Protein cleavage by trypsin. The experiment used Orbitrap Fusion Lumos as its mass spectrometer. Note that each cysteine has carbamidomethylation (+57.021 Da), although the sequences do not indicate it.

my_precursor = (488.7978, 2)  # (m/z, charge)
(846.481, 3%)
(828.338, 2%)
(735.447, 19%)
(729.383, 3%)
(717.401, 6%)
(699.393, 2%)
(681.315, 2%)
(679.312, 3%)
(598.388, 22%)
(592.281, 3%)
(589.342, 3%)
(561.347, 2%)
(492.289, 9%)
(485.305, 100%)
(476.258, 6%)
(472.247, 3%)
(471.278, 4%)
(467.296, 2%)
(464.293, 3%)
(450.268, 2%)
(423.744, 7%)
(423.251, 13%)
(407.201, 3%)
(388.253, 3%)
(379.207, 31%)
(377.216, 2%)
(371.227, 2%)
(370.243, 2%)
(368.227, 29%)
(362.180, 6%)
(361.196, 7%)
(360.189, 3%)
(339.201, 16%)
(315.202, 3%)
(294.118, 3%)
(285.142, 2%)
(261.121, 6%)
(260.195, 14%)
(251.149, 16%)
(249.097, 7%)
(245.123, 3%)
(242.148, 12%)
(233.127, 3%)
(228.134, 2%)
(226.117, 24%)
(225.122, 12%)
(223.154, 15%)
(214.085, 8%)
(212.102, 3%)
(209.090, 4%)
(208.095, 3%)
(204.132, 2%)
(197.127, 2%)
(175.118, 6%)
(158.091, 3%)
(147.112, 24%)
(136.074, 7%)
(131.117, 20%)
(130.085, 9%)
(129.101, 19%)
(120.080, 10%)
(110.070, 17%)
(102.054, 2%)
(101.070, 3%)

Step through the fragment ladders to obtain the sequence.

The precursor at m/z 488.7978 with charge 2+ has a neutral mass of 975.581 Da.

y ladder as read from the C-terminus, with water plus a proton (19.018) as the base:
y1 147.112: +128.094 = K
y2 260.195: +113.083 = L/I
y3 388.253: +128.058 = Q
y4 485.305: +97.052 = P
y5 598.388: +113.083 = L/I
y6 735.447: +137.059 = H
How far from the last y ion to MH+? 241.14 = a gap that may be L/I + Q (this step gives no order)

b ions, from the N-terminus, starting at a proton (1.007):
b2 242.148: +241.141 = a gap that may be L/I + Q (this step gives no order)
b3 379.207: +137.059 = H
b4 492.289: +113.082 = L/I
b5 589.342: +97.053 = P
b6 717.401: +128.059 = Q
From the final b ion to the whole peptide (MH+ minus water): 241.18 = a gap that may be K + L/I (this step gives no order)

Together the steps give <gap 241.141>HLPQLK, with each open stretch written as its mass. L stands for leucine or isoleucine, which have the same mass.

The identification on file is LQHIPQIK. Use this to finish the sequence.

LQ accounts for the 241.141 gap (calc. 241.143).
Peptide mass: 975.587 Da (calculated).

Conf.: firm
Explained peaks:
485.31	y4+
379.21	b3+
368.23	y6++
226.12	internal PQ
147.11	y1+
598.39	y5+
129.10	y1-H2O+
735.45	y6+
110.07	imm(H)
339.20	internal IPQ
251.15	internal HI
223.15	internal HI-CO
260.20	y2+
242.15	b2+
225.12	b2-NH3+
492.29	b4+
130.09	y1-NH3+
361.20	b3-H2O+
423.74	y7-NH3++
476.26	internal QHIP
362.18	b3-NH3+
717.40	b6+
589.34	b5+
846.48	y7-NH3+
464.29	a4+
101.07	imm(Q)
388.25	y3+
467.30	y4-H2O+
370.24	y3-H2O+
561.35	a5+
371.23	y3-NH3+
699.39	b6-H2O+